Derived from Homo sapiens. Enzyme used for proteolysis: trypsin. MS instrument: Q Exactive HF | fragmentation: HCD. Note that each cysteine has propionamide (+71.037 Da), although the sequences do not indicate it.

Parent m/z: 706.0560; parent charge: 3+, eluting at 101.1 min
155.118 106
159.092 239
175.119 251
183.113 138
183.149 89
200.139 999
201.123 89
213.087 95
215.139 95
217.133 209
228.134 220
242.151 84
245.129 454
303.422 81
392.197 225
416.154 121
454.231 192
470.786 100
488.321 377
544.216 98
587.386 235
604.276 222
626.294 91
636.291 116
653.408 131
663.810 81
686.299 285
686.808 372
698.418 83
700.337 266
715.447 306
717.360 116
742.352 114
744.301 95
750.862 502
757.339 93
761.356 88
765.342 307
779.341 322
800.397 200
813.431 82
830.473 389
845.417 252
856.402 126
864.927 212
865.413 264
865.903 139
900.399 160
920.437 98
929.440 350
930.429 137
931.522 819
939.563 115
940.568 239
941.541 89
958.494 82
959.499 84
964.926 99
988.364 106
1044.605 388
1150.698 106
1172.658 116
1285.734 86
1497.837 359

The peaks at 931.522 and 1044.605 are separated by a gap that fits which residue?
They sit 113.083 apart, and that matches leucine or isoleucine (L/I) (residue mass 113.084).

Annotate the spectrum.
y_1	175.12
a_2	200.14
b_2	228.13
int PFF	392.20
int PDLQ	454.23
y_4	488.32
y_5	587.39
int PFFPD	604.28
y_6-NH3	698.42
y_6	715.45
int PFFPDL	717.36
y_7	830.47
y_8	931.52
y_9	1044.61
y_10	1172.66
y_13	1497.84

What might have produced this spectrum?
NIPFFPDLQITDQVSLLR
Confidence: 99%

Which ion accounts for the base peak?
The signal at m/z 200.139 is annotated a_2: the first 2 residues (NI), charge 1+, minus CO.

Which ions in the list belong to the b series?
b2.

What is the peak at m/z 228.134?
That peak, m/z 228.134, is b_2: the first 2 residues (NI), charge 1+.

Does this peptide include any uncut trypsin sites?
No missed sites.